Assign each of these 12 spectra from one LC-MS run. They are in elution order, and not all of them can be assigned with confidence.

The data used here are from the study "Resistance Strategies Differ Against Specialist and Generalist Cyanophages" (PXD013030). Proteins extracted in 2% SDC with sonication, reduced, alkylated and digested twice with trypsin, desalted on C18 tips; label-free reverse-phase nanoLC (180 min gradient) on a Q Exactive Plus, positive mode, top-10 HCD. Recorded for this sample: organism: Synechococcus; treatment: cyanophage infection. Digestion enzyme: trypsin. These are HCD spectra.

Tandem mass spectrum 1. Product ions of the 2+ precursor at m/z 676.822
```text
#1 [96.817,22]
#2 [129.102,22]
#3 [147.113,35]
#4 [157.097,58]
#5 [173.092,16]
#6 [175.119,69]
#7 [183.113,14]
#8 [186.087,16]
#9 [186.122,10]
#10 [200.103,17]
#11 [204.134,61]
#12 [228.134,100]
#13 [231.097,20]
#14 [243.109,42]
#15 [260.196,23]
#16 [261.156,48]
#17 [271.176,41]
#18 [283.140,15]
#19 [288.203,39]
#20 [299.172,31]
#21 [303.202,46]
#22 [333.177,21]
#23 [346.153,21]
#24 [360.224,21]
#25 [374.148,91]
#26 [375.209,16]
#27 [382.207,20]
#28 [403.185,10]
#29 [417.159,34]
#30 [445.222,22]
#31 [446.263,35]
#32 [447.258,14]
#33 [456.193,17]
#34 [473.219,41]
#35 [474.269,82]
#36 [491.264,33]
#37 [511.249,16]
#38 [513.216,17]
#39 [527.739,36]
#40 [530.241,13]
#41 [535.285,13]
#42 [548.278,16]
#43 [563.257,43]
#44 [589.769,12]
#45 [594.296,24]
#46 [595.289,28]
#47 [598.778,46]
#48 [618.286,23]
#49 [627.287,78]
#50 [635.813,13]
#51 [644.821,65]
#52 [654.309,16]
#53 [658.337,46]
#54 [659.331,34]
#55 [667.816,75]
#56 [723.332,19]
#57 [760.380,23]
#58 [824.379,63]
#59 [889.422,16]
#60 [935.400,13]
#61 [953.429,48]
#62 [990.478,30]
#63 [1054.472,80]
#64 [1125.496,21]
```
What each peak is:
- b3, 228.134
- y8, 1054.472
- y11 2+, 627.287
- precursor-H2O 2+, 667.816
- precursor-CH4SO 2+, 644.821
- y6, 824.379
- b2, 157.097
- y7, 953.429
- y10 2+, 598.778
- y9 2+, 563.257
- a4, 271.176
- y8 2+, 527.739
- y1, 147.113
- y5-CH4SO, 659.331
- b4, 299.172
- y8-CH4SO, 990.478
- y11-CH4SO 2+, 595.289
- y4, 594.296
- y6-CH4SO, 760.380
- y11-H2O 2+, 618.286
- a2, 129.102
- y9, 1125.496
- b5-H2O, 382.207
- int TE, 231.097
- y5, 723.332
- int GAA, 200.103
- b6-H2O, 511.249
- int AT, 173.092
- y7-CH4SO, 889.422
- y3, 447.258
- y7-H2O, 935.400
- y10-H2O 2+, 589.769
- int ATET, 403.185
Peptide: VGAATETEM[Oxidation]K[Carbamidomethyl]DK
ID confidence: tentative, 40%
Other candidates: VGAATETEM[Oxidation]KD[Carbamidomethyl]K, speculative, 20%; VGAATETEM[Oxidation]KDK[Carbamidomethyl], speculative, 15%
Positional isomers that this scan does not fully resolve.

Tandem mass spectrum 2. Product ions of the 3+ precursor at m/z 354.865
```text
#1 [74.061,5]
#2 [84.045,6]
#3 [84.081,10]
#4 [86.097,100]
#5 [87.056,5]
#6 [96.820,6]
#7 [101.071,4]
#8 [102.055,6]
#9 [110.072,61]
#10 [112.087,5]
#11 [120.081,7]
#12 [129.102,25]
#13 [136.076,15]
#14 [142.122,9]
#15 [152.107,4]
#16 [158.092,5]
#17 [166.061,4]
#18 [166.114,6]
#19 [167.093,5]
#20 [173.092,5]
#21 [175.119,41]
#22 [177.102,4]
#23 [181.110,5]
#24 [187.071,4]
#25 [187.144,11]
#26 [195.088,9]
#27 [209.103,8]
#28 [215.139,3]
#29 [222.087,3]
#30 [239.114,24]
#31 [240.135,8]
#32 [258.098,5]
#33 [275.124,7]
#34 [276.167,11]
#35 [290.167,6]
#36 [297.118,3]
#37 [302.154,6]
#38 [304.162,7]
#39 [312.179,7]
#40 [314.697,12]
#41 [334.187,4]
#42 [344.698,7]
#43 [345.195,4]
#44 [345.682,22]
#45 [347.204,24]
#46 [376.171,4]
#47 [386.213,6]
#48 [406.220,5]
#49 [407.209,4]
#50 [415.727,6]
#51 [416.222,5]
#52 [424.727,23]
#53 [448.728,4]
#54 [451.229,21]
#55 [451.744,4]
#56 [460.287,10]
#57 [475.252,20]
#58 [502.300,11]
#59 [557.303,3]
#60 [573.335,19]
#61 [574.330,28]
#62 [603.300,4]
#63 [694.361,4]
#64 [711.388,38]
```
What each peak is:
- L/I immonium, 86.097
- H immonium, 110.072
- y1, 175.119
- y6, 711.388
- y5, 574.330
- y3, 347.204
- int TH, 239.114
- y7 2+, 424.727
- y8 2+, 475.252
- y2, 276.167
- a2, 187.144
- y4, 460.287
- int HH, 275.124
- y7-H2O 2+, 415.727
- b5 2+, 302.154
- y1-NH3, 158.092
- R-NH3 immonium, 112.087
- int AT, 173.092
- T immonium, 74.061
- N immonium, 87.056
- b5, 603.300
- y6-NH3, 694.361
- b3-H2O, 334.187
- int THH, 376.171
- b2, 215.139
- y5-NH3, 557.303
Peptide: LTHHNLATR
ID confidence: firm, 99%

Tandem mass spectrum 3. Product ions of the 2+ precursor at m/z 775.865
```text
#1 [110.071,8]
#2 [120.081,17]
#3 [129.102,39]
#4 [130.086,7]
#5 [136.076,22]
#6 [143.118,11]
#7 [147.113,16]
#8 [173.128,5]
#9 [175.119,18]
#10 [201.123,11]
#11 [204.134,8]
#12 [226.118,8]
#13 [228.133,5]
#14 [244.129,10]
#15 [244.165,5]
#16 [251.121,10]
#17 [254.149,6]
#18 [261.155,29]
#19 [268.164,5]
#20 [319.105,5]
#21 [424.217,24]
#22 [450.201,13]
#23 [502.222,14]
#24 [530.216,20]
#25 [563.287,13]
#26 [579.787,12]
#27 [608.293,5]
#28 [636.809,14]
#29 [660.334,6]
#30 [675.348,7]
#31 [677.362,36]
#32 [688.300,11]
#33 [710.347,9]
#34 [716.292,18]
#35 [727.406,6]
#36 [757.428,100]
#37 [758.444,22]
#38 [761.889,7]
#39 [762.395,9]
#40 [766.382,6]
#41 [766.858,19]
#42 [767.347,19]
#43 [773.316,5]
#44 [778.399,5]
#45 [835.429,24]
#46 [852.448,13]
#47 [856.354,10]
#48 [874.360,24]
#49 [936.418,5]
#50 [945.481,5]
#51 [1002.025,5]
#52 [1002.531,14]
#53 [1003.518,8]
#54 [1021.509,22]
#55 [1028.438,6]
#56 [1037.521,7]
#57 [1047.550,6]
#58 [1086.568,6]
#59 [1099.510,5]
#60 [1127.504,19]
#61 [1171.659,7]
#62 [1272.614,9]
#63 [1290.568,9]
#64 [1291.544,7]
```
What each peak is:
- y1-H2O, 129.102
- y6, 677.362
- y2, 261.155
- b8, 874.360
- y3, 424.217
- y8, 835.429
- y9, 1021.509
- Y immonium, 136.076
- b5, 530.216
- precursor-H2O 2+, 766.858
- b11, 1127.504
- precursor-NH3 2+, 767.347
- b6, 716.292
- F immonium, 120.081
- y1, 147.113
- y12 2+, 636.809
- a5, 502.222
- y5-NH3, 563.287
- y10 2+, 579.787
- a6, 688.300
- a2, 251.121
- y2-NH3, 244.129
- b8-H2O, 856.354
- y13 2+, 710.347
- b12, 1290.568
- y12, 1272.614
- H immonium, 110.071
- y1-NH3, 130.086
- b10, 1028.438
- y6-NH3, 660.334
- int PGV, 254.149
- y11 2+, 608.293
- b7, 773.316
- a11, 1099.510
- y7, 778.399
Peptide: MFGGHWGTPGVYNK
ID confidence: firm, 99%

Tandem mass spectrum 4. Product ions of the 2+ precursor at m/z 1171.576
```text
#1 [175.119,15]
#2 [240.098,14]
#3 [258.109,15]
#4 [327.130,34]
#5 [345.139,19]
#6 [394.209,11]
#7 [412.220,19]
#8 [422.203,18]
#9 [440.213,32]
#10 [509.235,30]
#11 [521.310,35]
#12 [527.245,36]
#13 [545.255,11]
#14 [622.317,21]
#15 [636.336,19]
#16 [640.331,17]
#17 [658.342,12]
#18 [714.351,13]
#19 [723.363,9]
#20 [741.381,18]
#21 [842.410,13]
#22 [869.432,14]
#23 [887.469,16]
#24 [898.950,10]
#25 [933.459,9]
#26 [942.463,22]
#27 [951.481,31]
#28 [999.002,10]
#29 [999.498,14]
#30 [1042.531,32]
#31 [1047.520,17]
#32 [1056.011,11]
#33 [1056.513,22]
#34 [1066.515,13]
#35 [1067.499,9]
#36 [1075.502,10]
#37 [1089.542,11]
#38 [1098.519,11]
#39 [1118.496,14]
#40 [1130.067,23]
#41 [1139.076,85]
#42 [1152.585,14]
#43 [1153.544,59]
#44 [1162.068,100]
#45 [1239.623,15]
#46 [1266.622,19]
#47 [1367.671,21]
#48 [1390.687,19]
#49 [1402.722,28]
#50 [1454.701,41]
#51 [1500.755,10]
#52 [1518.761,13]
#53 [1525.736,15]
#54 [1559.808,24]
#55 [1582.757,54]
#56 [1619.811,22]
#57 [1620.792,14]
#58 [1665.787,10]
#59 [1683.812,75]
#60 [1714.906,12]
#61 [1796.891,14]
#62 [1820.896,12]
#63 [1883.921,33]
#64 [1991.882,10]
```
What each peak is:
- precursor-H2O 2+, 1162.068
- precursor-CH4SO 2+, 1139.076
- y16, 1683.812
- y10, 1153.544
- y15, 1582.757
- y13, 1454.701
- b5-H2O, 527.245
- y4, 521.310
- b3-H2O, 327.130
- y18, 1883.921
- y20 2+, 1042.531
- b4-H2O, 440.213
- y8, 951.481
- y18 2+, 942.463
- y16-CH4SO, 1619.811
- y12, 1367.671
- y5, 636.336
- b3, 345.139
- y11, 1266.622
- b7-H2O, 741.381
- b6-H2O, 640.331
- b2, 258.109
- y14, 1525.736
- y17, 1796.891
- y19 2+ iso1, 999.498
- b9-H2O, 869.432
- b2-H2O, 240.098
- y9, 1066.515
- y15-CH4SO, 1518.761
- y16 2+, 842.410
- b6, 658.342
- y10-CH4SO, 1089.542
- b5, 545.255
- y19 2+, 999.002
- y16-H2O, 1665.787
- y17 2+, 898.950
- y8-H2O, 933.459
Peptide: EQSISITGASTLSDSEVDKM[Oxidation]VK at M+1
ID confidence: firm, 99%

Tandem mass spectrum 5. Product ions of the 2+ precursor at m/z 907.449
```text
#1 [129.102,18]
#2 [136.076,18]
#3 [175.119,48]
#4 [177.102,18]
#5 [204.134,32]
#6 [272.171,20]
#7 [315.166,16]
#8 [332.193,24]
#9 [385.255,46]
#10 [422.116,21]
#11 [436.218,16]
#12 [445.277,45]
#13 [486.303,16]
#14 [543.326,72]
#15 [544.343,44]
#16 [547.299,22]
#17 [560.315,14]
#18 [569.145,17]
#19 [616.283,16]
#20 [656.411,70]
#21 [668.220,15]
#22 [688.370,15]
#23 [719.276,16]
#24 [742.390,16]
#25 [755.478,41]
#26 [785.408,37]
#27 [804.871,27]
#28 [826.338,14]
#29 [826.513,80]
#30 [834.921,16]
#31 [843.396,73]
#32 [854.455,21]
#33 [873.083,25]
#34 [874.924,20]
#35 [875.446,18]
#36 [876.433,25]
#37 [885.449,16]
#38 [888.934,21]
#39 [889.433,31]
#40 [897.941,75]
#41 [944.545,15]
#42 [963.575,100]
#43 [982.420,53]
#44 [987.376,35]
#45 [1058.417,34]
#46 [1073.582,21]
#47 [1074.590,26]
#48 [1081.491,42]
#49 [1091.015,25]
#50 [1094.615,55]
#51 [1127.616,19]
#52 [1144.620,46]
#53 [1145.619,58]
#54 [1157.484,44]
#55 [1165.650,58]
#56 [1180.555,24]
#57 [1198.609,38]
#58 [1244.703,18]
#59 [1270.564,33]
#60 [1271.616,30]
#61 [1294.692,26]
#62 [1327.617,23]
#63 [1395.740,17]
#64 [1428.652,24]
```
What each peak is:
- y9, 963.575
- y8, 826.513
- precursor-H2O 2+, 897.941
- y5, 543.326
- y6, 656.411
- y11, 1165.650
- y10, 1094.615
- y1, 175.119
- y3, 385.255
- b12, 1157.484
- y7, 755.478
- y15 2+, 785.408
- b10, 987.376
- b11, 1058.417
- b13, 1270.564
- y12, 1294.692
- b15, 1428.652
- y13, 1395.740
- b8, 719.276
- y4, 486.303
Peptide: GGESSTEAMHAVLGTPLR at M+1
ID confidence: firm, 99%

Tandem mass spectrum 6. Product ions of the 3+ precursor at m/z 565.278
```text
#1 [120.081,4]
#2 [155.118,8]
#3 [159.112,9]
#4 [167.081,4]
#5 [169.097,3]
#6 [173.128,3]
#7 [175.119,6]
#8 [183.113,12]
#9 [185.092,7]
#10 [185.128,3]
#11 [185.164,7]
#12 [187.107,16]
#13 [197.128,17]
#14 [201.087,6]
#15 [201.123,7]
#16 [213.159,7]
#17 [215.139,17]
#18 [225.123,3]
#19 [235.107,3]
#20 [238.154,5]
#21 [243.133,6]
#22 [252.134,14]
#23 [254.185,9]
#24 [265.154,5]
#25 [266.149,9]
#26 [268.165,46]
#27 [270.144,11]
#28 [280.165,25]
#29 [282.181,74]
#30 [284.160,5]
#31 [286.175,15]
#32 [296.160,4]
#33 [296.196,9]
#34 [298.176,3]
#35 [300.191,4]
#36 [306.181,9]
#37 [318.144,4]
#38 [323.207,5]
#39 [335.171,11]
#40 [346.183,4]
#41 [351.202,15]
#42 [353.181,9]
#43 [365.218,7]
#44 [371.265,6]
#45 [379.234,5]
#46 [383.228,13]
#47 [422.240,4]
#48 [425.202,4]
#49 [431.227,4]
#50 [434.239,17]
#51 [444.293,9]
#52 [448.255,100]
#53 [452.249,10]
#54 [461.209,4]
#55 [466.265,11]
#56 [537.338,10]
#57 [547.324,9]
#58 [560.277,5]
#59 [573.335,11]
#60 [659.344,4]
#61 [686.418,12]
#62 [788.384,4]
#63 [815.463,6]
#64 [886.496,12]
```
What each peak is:
- a2, 201.123
- y1, 175.119
- y5, 560.277
- F immonium, 120.081
- y4, 461.209
- y3, 346.183
- y6, 659.344
- y7, 788.384
Peptide: DLQFSSQVEVVDGNR at M+1
ID confidence: good, 85%

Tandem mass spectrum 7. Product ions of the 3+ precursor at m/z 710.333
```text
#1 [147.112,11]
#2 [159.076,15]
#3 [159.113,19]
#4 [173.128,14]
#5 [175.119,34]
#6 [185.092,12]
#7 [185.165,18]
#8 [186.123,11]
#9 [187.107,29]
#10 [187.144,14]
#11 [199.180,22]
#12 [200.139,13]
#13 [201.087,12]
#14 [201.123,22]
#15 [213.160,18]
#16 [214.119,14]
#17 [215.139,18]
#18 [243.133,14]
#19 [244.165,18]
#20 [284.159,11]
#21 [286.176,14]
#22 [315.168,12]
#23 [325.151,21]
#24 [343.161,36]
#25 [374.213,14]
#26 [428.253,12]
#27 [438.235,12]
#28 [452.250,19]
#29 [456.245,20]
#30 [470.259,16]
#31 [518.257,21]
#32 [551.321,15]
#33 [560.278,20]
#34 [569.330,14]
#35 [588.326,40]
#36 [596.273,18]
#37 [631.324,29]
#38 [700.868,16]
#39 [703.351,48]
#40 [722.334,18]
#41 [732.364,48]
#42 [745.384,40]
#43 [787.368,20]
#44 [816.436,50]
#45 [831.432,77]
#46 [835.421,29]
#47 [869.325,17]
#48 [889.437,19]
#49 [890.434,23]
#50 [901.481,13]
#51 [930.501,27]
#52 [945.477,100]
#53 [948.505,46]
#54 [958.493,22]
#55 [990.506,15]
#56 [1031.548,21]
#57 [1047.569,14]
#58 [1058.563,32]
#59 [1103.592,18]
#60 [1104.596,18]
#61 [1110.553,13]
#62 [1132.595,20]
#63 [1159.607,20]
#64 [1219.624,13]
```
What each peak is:
- y6, 745.384
- y1, 175.119
- y9, 958.493
- y4, 518.257
- y8, 901.481
Peptide: YGADTVM[Oxidation]DLSTGGVNLDEVR at M+1
ID confidence: good, 90%

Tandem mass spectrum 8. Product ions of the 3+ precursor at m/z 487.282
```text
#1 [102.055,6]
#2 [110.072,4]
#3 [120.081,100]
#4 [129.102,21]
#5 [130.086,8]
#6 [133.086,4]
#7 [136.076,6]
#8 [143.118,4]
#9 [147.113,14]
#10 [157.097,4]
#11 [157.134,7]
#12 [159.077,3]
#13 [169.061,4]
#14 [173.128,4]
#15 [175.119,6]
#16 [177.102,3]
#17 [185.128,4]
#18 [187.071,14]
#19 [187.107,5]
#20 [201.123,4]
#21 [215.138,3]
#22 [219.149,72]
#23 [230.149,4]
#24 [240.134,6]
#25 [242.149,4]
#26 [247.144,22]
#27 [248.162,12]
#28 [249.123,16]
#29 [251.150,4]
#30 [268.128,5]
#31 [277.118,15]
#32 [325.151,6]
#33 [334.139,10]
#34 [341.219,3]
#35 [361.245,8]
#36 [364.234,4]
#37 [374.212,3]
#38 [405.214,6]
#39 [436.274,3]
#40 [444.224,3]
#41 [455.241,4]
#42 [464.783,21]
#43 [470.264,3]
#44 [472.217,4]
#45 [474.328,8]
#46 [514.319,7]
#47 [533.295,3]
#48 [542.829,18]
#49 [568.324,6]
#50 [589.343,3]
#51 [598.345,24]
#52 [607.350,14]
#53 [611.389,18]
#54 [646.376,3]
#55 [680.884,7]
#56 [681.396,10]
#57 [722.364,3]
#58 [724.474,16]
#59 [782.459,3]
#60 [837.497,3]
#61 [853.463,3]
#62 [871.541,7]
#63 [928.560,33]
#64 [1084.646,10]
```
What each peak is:
- F immonium, 120.081
- a2, 219.149
- y8, 928.560
- y11-H2O 2+, 598.345
- b2, 247.144
- y8 2+, 464.783
- y1-H2O, 129.102
- y10 2+, 542.829
- y5, 611.389
- y6, 724.474
- int FE-CO, 249.123
- int FE, 277.118
- y11 2+, 607.350
- y1, 147.113
- int EG, 187.071
- y2, 248.162
- y10, 1084.646
- int FEG, 334.139
- y4, 474.328
- y3, 361.245
- y1-NH3, 130.086
- y7, 871.541
- y12 2+, 680.884
- y9 2+, 514.319
- E immonium, 102.055
- int EG-H2O, 169.061
- int GV, 157.097
- int IH, 251.150
- int IHL, 364.234
- y2-H2O, 230.149
- int GFIH, 455.241
- H immonium, 110.072
- y7 2+, 436.274
- int EG-CO, 159.077
- int LT, 215.138
Peptide: VFEGVGFIHLLTK
ID confidence: firm, 99%

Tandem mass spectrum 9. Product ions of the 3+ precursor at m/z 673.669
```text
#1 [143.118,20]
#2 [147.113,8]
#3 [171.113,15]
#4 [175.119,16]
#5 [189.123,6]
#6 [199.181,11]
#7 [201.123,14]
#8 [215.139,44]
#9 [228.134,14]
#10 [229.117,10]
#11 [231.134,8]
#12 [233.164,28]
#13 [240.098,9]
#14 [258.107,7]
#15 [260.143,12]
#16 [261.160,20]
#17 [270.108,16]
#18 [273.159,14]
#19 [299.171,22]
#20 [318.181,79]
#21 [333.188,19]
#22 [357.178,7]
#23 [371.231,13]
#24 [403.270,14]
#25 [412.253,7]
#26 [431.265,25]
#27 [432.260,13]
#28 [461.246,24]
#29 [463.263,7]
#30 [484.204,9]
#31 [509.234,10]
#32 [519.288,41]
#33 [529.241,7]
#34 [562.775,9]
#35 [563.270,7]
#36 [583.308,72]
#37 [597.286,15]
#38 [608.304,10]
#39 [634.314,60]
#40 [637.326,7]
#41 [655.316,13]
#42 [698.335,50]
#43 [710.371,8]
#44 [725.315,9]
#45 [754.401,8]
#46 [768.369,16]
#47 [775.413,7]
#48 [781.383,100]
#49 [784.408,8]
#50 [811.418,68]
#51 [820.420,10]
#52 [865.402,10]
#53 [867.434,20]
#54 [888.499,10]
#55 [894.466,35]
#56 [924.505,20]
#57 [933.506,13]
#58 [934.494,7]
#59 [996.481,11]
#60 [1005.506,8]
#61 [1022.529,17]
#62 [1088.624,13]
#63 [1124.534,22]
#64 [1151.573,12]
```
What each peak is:
- y7, 781.383
- y6, 634.314
- y5, 519.288
- y8, 894.466
- b11, 1124.534
- b9, 867.434
- y3, 333.188
- y9, 1022.529
- int PGD, 270.108
- y1, 175.119
- b8, 768.369
- y4, 432.260
- b2, 260.143
- y10, 1151.573
- b10, 996.481
- int PGDPAA, 509.234
- b11 2+, 562.775
- y9-NH3, 1005.506
- int VEQ, 357.178
- b5, 529.241
Peptide: MKPGDPAAVEQLFDSVASR at M+1
ID confidence: firm, 99%

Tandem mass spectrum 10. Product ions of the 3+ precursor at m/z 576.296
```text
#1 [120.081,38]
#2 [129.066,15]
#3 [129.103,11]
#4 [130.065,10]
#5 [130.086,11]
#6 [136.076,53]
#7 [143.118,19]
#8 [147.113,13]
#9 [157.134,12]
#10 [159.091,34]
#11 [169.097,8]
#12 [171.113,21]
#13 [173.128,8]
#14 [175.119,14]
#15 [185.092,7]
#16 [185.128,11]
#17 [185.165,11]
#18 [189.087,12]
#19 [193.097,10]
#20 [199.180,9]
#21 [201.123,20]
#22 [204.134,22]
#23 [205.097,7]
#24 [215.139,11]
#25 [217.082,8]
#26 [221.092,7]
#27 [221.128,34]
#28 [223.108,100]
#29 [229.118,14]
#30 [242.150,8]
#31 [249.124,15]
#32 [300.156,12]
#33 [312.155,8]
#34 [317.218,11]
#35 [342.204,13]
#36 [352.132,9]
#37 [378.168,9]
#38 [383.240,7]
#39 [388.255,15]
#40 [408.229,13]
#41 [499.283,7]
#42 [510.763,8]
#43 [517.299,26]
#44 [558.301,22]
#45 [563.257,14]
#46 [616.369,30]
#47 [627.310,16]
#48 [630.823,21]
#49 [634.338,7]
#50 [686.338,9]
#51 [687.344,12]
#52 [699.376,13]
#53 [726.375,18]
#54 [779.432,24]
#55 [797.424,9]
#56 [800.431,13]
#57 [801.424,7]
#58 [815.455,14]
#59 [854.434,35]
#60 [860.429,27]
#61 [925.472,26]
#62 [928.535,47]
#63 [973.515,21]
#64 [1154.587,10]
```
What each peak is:
- Y immonium, 136.076
- F immonium, 120.081
- y12 2+, 630.823
- y5, 563.257
- y1, 175.119
- a2, 193.097
- b3, 352.132
- b2, 221.092
Peptide: GYMLPPGLSFVAMGER at M+2
ID confidence: speculative, 35%

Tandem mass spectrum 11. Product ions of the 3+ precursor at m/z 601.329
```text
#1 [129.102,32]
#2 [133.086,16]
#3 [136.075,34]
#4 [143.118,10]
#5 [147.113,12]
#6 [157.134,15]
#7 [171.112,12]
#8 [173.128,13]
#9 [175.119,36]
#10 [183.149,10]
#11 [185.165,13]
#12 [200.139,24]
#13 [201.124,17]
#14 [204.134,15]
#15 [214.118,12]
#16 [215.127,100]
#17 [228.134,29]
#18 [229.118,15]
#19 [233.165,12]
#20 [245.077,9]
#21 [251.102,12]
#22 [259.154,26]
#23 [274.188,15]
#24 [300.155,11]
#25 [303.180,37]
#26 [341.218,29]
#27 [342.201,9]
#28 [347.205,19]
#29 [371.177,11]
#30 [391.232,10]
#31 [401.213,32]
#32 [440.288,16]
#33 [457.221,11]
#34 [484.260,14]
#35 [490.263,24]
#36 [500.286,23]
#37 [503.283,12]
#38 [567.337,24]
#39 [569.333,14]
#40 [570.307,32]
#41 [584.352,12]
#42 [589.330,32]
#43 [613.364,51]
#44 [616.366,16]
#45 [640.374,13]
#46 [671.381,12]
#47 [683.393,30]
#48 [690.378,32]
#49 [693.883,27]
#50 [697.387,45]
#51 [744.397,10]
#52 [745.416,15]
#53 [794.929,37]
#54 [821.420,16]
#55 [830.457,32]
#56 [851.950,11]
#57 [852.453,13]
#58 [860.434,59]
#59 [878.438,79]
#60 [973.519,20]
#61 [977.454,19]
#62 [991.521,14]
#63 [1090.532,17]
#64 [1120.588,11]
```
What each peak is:
- y5, 613.364
- y14 2+, 794.929
- y1, 175.119
- y3, 401.213
- y12 2+, 693.883
- y4, 500.286
- b9, 977.454
- b10, 1090.532
- y15 2+ iso1, 852.453
- b2, 214.118
- y15 2+, 851.950
- y13 2+, 744.397
Peptide: VNTTPDVLDLVLVPER + a sodium ion in place of a proton (+21.982 Da) (site open)
ID confidence: good, 90%

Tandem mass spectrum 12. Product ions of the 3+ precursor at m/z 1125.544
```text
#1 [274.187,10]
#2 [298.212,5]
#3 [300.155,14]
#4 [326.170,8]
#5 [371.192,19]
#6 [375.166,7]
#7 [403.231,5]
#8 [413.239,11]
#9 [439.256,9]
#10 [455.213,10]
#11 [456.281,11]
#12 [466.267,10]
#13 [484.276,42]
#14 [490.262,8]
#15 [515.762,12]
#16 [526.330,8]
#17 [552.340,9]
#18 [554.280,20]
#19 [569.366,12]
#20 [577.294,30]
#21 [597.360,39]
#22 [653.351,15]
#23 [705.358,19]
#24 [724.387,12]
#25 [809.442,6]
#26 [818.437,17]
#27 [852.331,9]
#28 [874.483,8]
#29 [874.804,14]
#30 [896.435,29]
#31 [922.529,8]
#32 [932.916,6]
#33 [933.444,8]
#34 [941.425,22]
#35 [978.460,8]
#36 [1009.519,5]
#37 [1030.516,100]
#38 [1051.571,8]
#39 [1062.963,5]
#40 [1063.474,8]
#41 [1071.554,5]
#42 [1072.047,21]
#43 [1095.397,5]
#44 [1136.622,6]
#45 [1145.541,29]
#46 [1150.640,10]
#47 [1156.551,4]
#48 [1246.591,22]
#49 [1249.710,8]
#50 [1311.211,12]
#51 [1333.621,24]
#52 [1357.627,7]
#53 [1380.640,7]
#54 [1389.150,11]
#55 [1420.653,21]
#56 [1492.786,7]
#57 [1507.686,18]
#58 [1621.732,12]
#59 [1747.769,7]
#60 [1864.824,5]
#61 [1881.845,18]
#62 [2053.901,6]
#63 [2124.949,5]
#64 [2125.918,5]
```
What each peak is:
- y9, 1030.516
- b5, 484.276
- b6, 597.360
- y5, 577.294
- y10, 1145.541
- y12, 1333.621
- y11, 1246.591
- y17 2+, 941.425
- y13, 1420.653
- int PDIEV, 554.280
- y6, 705.358
- b4, 371.192
- y17, 1881.845
- y14, 1507.686
- y7, 818.437
- int PDIEVV, 653.351
- int LAD, 300.155
- y15, 1621.732
- y9 2+, 515.762
- a6, 569.366
- int LADL, 413.239
- a5, 456.281
- y26 2+, 1389.150
- b5-H2O, 466.267
- int PDIE, 455.213
- y2, 274.187
- b11, 1150.640
- int DLLP, 439.256
- b9, 922.529
- b10, 1051.571
- y4, 490.262
- int LPD, 326.170
- y20 2+ iso1, 1063.474
- b12, 1249.710
- y26-NH3 2+, 1380.640
- b15, 1492.786
- int PYN, 375.166
- y19, 2053.901
- y17-NH3 2+, 932.916
- b8, 809.442
- y20, 2124.949
- y3, 403.231
- y20 2+, 1062.963
- y17-NH3, 1864.824
Peptide: ALADLLPDIEVVAGDPYNSSSTDPDLQSSEVR at M+1
ID confidence: firm, 99%